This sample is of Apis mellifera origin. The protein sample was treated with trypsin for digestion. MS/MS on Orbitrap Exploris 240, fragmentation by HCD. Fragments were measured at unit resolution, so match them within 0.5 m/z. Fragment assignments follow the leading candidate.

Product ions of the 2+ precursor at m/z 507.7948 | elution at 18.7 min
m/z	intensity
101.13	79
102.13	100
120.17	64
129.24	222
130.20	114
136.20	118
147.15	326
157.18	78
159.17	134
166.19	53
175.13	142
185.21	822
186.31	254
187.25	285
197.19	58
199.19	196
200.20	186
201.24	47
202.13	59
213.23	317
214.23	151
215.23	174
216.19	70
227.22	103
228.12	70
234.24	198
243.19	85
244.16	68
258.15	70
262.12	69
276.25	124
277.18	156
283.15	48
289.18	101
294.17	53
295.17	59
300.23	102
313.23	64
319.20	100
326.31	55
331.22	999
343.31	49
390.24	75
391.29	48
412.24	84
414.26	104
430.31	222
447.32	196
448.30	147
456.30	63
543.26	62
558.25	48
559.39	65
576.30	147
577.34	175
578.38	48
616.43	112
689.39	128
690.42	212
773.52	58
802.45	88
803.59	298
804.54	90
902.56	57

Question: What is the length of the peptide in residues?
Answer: Residues: 10.

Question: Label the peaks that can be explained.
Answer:
m/z 147.15: y1
m/z 262.12: y2
m/z 319.20: y3
m/z 390.24: y4
m/z 447.32: y5
m/z 576.30: y6
m/z 689.39: y7
m/z 802.45: y8
m/z 213.23: b2
m/z 326.31: b3
m/z 129.24: y1-H2O
m/z 558.25: y6-H2O
m/z 185.21: a2

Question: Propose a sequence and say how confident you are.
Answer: LVIIEGAGDK, confident, 99%

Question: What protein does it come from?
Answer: 3-hydroxyisobutyryl-CoA hydrolase, mitochondrial (412796, A0A7M7GYA0), residues 130 to 139.